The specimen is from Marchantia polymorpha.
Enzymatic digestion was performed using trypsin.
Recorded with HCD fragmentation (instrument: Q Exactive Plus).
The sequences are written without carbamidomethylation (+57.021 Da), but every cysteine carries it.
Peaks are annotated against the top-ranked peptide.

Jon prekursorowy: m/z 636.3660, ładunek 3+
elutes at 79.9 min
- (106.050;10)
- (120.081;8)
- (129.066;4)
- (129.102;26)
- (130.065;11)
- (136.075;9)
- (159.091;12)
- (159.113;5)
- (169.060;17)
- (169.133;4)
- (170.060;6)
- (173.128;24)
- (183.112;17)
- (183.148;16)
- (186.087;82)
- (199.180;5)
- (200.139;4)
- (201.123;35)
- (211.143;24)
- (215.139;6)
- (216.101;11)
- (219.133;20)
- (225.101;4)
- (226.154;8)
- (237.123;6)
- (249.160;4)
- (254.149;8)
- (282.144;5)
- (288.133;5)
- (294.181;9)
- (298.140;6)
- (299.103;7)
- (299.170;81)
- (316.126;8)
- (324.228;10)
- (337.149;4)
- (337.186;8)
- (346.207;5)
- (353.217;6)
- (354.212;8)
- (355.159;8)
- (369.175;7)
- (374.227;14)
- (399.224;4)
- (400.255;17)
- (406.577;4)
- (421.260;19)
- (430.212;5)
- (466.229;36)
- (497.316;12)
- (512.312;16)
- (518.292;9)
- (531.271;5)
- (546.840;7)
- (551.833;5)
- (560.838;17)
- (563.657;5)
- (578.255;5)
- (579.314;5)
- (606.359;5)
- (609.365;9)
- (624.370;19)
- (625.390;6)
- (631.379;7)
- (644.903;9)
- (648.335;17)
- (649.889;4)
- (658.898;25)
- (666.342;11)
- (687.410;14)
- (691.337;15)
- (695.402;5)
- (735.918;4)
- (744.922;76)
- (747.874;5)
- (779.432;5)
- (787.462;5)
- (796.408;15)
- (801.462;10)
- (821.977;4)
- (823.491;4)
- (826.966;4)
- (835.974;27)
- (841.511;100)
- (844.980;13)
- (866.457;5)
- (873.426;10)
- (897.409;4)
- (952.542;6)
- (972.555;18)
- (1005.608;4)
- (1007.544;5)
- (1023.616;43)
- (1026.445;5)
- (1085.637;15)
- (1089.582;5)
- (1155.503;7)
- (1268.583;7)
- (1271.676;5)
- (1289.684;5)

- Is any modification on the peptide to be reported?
  No, none to report.

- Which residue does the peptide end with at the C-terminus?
  Serine [S].

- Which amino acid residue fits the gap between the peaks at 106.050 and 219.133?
  The spacing comes out at 113.083. That corresponds to leucine or isoleucine (L/I), residue mass 113.084.

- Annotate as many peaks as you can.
  106.050 = y1, 219.133 = y2, 200.139 = b2, 400.255 = b4, 249.160 = b5(2+), 1023.616 = b10, 512.312 = b10(2+), 560.838 = b11(2+), 609.365 = b12(2+), 658.898 = b13(2+), 687.410 = b14(2+), 744.922 = b15(2+), 801.462 = b16(2+), 844.980 = b17(2+), 201.123 = y2-18, 866.457 = y9-18, 183.112 = b2-17, 353.217 = b7-17(2+), 1005.608 = b10-18, 551.833 = b11-18(2+), 649.889 = b13-18(2+), 735.918 = b15-18(2+), 835.974 = b17-18(2+), 254.149 = internal PVG, 294.181 = internal PPV, 369.175 = internal PVGD, 399.224 = internal PTSL, 466.229 = internal PPVGD, 579.314 = internal PPVGDI, 624.370 = internal PKPTSL

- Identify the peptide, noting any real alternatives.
  KASLPKPTSLPPVGDISLS (0.99)

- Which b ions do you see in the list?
  b2, b4, b5, b10, b11, b12, b13, b14, b15, b16 and b17.